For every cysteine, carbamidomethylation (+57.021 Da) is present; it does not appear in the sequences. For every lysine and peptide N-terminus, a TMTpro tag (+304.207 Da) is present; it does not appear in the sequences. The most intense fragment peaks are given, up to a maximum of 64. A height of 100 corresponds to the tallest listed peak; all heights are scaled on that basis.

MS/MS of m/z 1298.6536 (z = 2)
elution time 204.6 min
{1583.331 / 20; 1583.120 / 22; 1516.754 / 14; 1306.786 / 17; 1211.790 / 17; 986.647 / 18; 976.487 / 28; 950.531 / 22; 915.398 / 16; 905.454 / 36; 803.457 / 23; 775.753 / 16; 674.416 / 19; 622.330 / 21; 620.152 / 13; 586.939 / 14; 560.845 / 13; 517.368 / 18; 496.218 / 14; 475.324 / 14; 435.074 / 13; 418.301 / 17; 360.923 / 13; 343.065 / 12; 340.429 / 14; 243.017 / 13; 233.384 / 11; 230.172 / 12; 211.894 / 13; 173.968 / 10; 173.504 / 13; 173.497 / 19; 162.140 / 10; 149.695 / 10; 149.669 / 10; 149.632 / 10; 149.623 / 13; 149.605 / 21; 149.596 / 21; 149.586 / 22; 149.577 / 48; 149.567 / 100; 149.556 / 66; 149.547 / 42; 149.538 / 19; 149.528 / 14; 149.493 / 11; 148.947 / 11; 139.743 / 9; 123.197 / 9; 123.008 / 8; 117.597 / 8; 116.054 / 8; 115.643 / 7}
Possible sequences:
  GLGAAEFGGAAGEVEAPGETFAQR 90%
Explained intensity: 16%; Cleavages seen: 7 of 23; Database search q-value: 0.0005; Protein match: Polymerase (RNA) II (DNA directed) polypeptide M (Polr2m, A0A3B2WBC6); Location: 51-74; Precursor neutral mass: 2595.293 Da
Annotation:
475.324,b2
622.330,y5
674.416,b5
803.457,b6
905.454,y8
950.531,b7
976.487,y9

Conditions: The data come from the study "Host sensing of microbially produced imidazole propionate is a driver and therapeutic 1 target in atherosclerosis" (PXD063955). The biological source of the sample is Mus musculus. The proteins underwent trypsin digestion. Spectra were recorded on Orbitrap Fusion using HCD fragmentation.